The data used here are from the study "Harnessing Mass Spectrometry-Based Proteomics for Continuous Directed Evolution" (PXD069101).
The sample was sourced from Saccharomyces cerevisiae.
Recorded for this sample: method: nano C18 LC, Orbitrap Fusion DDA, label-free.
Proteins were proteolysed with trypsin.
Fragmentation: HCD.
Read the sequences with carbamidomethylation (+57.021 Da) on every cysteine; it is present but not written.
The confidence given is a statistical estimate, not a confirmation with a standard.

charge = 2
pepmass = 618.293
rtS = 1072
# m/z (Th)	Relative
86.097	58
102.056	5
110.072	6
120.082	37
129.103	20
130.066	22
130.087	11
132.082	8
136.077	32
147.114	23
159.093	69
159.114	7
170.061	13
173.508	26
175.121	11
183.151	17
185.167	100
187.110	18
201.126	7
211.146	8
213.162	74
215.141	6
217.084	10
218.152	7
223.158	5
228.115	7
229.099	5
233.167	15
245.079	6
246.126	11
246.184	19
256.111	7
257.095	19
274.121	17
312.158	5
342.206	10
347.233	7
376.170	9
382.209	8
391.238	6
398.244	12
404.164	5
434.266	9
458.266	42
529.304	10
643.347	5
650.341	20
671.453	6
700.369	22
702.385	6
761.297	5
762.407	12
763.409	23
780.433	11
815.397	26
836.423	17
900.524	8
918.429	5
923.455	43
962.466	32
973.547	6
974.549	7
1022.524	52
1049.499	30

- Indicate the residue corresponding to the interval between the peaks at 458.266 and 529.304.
  The separation is 71.038, consistent with alanine (A) at residue mass 71.037.

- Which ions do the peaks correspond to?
  120.082 imm F
129.103 y1-18
130.087 y1-17
147.114 y1
159.093 imm W
246.126 a2
246.184 y2
256.111 b2-18
274.121 b2
312.158 int PDV
458.266 y4
529.304 y5
643.347 y6
700.369 y7
761.297 b7-17
815.397 y8
962.466 y9
1049.499 y10

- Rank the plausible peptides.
  1. WSFDGNAPDVK: 99%

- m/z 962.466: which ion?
  Assignment for m/z 962.466: y9, i.e. the last 9 residues (FDGNAPDVK), charge 1+.

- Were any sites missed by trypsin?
  There are none.

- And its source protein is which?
  Squalene synthase ERG9 (ERG9, P29704), residues 108 to 118.